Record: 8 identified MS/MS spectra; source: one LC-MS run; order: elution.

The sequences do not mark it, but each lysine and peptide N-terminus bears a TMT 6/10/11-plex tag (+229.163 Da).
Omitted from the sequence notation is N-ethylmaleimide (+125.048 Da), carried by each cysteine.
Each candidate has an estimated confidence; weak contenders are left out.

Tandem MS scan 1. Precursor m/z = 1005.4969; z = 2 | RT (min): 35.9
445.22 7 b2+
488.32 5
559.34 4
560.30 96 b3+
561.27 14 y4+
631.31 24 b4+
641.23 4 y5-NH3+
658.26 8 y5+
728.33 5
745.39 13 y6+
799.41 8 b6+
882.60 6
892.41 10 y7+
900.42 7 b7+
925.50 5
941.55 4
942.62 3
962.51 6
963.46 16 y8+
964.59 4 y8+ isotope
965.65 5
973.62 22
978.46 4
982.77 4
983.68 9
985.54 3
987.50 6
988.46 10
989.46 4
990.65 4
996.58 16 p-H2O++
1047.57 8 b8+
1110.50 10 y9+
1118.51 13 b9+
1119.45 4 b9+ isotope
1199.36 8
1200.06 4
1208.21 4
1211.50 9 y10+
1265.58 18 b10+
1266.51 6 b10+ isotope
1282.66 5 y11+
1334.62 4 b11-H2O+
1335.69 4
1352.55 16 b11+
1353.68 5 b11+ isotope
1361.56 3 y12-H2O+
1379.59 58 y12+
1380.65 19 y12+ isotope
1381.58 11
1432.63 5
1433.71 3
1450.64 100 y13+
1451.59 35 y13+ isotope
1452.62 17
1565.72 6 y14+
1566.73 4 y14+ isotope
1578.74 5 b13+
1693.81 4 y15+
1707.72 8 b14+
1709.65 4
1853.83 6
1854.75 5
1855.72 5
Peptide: SQDAPATFAFSPEEQR (99%)
Modified residues: only the fixed ones; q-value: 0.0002; Protein's organism: Mus musculus

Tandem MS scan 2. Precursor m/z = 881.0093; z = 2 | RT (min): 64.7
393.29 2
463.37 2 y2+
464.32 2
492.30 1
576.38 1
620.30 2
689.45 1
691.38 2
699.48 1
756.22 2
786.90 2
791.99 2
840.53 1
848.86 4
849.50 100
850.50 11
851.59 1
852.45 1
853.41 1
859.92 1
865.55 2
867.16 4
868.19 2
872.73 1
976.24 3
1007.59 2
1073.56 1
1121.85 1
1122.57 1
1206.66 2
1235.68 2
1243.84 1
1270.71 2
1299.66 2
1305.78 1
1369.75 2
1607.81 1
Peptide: YVGAAAM[Oxidation]YLISK (90%)
Modified residues: oxidation on M7; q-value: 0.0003; Protein's organism: Mus musculus

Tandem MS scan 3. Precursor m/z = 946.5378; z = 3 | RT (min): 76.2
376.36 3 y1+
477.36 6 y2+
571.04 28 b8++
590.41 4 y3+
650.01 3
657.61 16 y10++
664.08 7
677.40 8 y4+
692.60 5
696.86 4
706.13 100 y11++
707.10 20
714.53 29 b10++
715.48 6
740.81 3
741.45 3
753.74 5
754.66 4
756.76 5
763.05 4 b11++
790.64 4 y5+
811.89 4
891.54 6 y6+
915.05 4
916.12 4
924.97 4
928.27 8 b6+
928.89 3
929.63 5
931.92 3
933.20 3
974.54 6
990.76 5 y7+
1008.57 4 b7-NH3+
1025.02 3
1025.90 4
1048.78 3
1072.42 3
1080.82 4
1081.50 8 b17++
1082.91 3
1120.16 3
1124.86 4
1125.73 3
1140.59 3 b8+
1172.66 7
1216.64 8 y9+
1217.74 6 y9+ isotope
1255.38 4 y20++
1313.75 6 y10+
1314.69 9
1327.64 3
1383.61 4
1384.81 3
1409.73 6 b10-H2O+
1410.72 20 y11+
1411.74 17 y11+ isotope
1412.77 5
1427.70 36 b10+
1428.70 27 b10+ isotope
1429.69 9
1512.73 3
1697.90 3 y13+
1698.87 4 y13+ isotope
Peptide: VREVSQPDWTPPPEVTLSLTK (99%)
Modified residues: only the fixed ones; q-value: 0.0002; Protein's organism: Mus musculus

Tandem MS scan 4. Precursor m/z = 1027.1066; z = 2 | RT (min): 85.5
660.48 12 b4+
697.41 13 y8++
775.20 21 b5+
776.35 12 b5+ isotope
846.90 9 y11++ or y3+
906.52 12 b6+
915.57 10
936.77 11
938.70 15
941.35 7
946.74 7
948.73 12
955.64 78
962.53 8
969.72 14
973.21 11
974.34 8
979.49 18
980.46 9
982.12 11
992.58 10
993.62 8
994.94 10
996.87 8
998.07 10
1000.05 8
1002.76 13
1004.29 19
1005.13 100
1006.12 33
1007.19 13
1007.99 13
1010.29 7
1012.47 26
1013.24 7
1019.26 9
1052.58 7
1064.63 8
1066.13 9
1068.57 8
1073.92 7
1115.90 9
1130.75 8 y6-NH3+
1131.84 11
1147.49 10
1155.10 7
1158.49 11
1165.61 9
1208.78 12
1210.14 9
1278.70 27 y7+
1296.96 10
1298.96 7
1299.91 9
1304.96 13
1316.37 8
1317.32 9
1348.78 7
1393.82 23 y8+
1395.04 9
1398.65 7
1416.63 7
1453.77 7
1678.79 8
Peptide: MALDDMISTLKK (90%)
Modified residues: only the fixed ones; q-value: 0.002; Protein's organism: Mus musculus

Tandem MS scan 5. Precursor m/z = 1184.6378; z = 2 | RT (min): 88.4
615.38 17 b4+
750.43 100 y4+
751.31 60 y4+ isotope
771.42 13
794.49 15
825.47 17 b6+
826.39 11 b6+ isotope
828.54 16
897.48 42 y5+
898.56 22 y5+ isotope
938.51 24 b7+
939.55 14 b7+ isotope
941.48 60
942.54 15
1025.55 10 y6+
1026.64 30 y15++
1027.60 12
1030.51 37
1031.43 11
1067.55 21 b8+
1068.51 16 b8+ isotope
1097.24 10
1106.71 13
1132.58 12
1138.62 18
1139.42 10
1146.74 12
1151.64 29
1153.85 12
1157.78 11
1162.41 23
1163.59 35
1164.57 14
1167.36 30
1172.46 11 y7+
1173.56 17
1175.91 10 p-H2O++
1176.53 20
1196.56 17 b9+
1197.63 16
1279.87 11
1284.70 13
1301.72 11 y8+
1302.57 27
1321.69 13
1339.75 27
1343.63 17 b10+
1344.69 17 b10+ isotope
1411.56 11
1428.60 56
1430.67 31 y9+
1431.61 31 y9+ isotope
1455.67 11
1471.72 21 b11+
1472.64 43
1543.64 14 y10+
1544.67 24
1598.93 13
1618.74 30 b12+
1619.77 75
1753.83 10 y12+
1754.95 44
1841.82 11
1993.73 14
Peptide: SPNSPIIEEFQFPYNK (99%)
Modified residues: only the fixed ones; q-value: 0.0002

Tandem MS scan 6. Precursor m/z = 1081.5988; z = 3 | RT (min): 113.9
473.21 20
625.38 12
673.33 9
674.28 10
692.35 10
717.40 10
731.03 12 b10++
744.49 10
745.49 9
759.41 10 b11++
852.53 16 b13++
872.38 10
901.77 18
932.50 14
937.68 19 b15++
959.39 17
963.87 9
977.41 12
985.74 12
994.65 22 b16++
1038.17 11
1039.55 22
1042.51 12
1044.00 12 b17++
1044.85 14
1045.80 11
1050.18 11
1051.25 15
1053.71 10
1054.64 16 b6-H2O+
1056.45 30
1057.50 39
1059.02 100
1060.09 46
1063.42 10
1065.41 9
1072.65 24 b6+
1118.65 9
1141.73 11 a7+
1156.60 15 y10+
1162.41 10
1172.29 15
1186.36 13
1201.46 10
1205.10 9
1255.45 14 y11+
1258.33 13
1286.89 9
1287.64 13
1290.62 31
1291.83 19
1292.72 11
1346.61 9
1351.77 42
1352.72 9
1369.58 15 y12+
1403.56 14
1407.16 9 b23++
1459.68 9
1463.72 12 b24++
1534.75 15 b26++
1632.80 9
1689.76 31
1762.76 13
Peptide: KLASLTPGFSGADVANVCNEAALIAAR (90%)
Modified residues: only the fixed ones; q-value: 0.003; Protein's organism: Mus musculus

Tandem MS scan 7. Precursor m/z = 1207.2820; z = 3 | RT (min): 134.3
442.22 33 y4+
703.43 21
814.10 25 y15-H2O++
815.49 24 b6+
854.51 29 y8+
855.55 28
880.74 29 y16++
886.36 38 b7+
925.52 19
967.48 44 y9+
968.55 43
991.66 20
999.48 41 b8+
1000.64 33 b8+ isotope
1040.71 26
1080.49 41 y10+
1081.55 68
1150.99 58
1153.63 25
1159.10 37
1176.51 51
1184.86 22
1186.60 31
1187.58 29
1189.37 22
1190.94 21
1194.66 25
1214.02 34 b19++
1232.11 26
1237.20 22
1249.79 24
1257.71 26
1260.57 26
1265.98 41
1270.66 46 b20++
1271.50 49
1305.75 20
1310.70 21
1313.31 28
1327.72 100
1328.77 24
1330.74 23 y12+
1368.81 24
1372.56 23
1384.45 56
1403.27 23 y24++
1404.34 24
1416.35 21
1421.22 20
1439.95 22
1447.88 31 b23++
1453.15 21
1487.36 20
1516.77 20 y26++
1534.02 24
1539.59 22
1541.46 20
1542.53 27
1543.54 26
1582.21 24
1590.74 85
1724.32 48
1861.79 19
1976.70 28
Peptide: ETGANLAICQWGFDDEANHLLLQNGLPAVR (90%)
Modified residues: only the fixed ones; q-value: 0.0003; Protein's organism: Mus musculus

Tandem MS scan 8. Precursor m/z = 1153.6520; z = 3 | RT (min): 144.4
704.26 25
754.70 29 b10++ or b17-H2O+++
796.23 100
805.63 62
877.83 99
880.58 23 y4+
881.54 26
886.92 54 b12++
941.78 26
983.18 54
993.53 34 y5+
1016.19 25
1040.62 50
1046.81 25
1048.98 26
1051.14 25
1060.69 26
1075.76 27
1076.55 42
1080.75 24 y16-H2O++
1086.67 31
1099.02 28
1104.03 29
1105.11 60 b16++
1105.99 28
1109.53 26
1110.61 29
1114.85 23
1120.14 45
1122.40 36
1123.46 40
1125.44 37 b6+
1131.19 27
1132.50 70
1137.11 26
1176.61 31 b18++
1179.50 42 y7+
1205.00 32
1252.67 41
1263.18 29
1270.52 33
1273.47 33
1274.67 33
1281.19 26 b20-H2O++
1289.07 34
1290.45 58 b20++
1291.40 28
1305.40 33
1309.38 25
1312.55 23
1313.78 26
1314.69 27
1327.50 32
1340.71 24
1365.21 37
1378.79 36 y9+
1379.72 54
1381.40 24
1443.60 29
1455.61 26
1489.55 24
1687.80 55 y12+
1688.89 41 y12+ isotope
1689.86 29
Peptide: QKHDGTVGLLTYPVLQAADILCYK (90%)
Modified residues: only the fixed ones; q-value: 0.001; Protein's organism: Mus musculus

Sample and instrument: The origin of the sample is Mus musculus. The study developed a mass spectrometric method to detect selenium incorporated into proteins in place of sulfur, focusing on thermogenic adipose tissue in mice. It examined facultative selenocysteine incorporation at cysteine sites such as UCP1 C253 and the effect of dietary selenium supplementation. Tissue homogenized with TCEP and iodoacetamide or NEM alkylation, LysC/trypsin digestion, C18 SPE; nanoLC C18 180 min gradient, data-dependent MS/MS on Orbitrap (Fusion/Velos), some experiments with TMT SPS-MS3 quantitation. The proteins had been digested by trypsin. Which instrument and fragmentation? LTQ Orbitrap Velos and CID. The fragment scans are low resolution (about ±0.5 m/z).